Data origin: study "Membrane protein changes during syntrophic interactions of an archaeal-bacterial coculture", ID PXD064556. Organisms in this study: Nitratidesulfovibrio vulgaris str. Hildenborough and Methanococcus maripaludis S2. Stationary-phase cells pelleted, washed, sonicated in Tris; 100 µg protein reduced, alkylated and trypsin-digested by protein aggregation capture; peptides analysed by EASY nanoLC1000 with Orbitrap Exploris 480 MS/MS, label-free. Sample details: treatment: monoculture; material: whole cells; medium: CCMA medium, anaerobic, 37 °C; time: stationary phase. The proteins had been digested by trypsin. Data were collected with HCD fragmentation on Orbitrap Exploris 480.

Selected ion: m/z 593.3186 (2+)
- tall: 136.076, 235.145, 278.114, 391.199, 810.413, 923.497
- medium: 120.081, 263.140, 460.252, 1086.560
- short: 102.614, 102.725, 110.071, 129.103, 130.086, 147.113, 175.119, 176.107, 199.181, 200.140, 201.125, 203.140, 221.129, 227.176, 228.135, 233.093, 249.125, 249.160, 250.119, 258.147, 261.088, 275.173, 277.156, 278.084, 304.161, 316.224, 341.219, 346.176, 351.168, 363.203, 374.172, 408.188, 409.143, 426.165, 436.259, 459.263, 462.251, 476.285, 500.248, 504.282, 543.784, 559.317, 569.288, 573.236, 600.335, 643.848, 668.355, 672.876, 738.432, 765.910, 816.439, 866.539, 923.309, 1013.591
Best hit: VYIN(-17.03)GPVGVER
Probability: 70%
Alternatives: something unlisted 30%
Identified fragments: 175.119 y1 +R | 304.161 y2 +E | 460.252 y4 +GV | 559.317 y5 +V | 810.413 y8 +N(-17.03)GP | 923.497 y9 +I | 462.251 y9 2+ | 1086.560 y10 +Y | 543.784 y10 2+ | 263.140 b2 +VY | 235.145 a2 | 249.160 internal-YI-CO | 277.156 internal-YI | 351.168 internal-N(-17.03)GPV | 374.172 internal-YIN(-17.03) | 136.076 Y immonium